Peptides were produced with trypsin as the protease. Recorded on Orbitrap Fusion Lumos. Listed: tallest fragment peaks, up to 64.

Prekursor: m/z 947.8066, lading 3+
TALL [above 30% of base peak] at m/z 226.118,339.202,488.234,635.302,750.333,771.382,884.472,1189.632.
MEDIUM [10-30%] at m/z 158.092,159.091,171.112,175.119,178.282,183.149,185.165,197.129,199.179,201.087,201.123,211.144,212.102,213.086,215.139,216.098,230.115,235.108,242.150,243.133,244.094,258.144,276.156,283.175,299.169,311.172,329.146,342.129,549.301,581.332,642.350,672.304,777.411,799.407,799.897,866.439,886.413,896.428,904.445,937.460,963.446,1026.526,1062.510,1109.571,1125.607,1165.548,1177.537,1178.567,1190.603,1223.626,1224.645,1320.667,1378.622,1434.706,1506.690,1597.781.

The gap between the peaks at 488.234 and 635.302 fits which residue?
They sit 147.068 apart, and that matches phenylalanine (F) (residue mass 147.068).

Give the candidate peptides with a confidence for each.
* VAETQLEIPQLLEAEDVNVDFPDEK - 0.99

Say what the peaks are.
b2 = 171.11, y2-H2O = 258.14, y2 = 276.16, int(DVN) = 329.15, int(IPQ) = 339.20, int(PDE) = 342.13, y4 = 488.23, int(PQLLE) = 581.33, y5 = 635.30, b6 = 642.35, y6 = 750.33, b7 = 771.38, b8 = 884.47, y8 = 963.45, y9 = 1062.51, b10 = 1109.57, y10 = 1177.54

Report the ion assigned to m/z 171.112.
The signal at m/z 171.112 corresponds to b2, namely the first 2 residues (VA), charge 1+.

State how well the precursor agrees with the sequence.
Referenced to the computed m/z of 947.8062, the error is +0.4 ppm.

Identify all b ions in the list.
b2, b6, b7, b8 and b10.

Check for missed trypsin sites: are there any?
Missed sites: 0.